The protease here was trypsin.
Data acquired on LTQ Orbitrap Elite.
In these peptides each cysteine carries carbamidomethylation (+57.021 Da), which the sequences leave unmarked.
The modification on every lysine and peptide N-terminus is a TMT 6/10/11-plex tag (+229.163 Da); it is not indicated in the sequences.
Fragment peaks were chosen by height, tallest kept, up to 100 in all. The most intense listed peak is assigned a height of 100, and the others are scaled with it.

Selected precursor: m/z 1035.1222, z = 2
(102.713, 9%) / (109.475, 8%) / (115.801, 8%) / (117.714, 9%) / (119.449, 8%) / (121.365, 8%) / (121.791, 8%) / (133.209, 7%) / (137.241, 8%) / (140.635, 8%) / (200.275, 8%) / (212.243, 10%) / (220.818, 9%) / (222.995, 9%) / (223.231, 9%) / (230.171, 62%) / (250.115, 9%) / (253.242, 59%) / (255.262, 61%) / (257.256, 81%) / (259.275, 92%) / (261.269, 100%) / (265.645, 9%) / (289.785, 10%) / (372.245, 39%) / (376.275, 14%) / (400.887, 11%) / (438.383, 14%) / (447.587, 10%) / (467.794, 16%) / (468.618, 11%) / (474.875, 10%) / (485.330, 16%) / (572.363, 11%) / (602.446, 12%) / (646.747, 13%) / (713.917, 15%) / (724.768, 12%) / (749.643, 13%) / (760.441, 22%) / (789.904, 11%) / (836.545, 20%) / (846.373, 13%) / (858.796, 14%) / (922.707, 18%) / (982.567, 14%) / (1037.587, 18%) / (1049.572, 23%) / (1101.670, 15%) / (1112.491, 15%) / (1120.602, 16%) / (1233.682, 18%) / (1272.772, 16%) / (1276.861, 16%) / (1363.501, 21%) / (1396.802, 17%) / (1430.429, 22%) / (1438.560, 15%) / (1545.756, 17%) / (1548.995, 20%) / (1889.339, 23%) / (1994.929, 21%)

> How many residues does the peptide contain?
A total of 16 residues.

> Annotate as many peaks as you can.
- 376.275: y1
- 602.446: y3
- 836.545: y5
- 1396.802: y11
- 372.245: b2
- 485.330: b3
- 572.363: b4
- 760.441: b6
- 1049.572: b9
- 1120.602: b10
- 1233.682: b11
- 230.171: intact tag

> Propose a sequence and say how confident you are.
AAISTSTTSAIFSLLK (prob. 90%)

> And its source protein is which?
Phosphoribosylaminoimidazole carboxylase / phosphoribosylaminoimidazole-succinocarboxamide synthase (MGAL_10B064041, A0A8B6DDU4), residues 56 to 71.

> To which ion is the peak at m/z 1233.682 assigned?
The peak at m/z 1233.682 belongs to b11, i.e. the first 11 residues (AAISTSTTSAI), charge 1+.

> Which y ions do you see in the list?
y1, y3, y5 and y11.

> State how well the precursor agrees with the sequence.
Error +5.5 ppm vs. calculated m/z 1035.1166.